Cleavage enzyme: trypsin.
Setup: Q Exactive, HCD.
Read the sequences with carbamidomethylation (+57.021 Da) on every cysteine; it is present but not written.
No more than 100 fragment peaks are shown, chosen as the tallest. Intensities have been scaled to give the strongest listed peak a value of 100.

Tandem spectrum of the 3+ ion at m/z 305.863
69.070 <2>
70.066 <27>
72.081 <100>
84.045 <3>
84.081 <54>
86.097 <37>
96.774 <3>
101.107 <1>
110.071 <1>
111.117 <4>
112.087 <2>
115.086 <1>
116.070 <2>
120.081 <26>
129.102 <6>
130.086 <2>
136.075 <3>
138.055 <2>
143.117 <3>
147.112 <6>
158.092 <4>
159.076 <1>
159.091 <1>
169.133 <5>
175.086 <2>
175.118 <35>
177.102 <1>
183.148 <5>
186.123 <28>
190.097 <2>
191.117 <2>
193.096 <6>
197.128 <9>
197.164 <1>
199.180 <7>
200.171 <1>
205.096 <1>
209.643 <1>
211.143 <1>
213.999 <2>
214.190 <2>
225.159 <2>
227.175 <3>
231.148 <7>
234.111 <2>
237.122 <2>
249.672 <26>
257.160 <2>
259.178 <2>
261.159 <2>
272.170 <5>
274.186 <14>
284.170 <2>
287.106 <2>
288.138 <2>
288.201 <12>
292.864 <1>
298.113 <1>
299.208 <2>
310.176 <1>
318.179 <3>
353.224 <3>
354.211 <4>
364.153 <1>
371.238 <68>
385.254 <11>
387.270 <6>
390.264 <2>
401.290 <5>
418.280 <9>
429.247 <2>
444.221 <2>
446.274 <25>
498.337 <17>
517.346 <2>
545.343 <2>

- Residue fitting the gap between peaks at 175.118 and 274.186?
  The peaks are 99.068 apart, matching valine (V) with residue mass 99.068.

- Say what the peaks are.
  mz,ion
175.12,y1+
274.19,y2+
371.24,y3+
186.12,y3++
299.21,b3+
446.27,b4+
545.34,b5+
158.09,y1-NH3+
257.16,y2-NH3+
354.21,y3-NH3+
225.16,b2-NH3+
429.25,b4-NH3+
101.11,a1+
214.19,a2+
418.28,a4+
517.35,a5+
169.13,internal VP-CO
177.10,internal GF-CO
197.13,internal VP
205.10,internal GF
318.18,internal LGF
70.07,P immonium
72.08,V immonium
84.08,K-NH3 immonium
86.10,L/I immonium
112.09,R-NH3 immonium
120.08,F immonium

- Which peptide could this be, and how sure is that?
  KLGFVPVR
Probability correct: 0.99
Competing matches: n/a

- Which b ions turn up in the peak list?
  b3, b4 and b5.

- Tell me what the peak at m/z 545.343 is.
  m/z 545.343 is due to b5+, that is, the first 5 residues (KLGFV), charge 1+.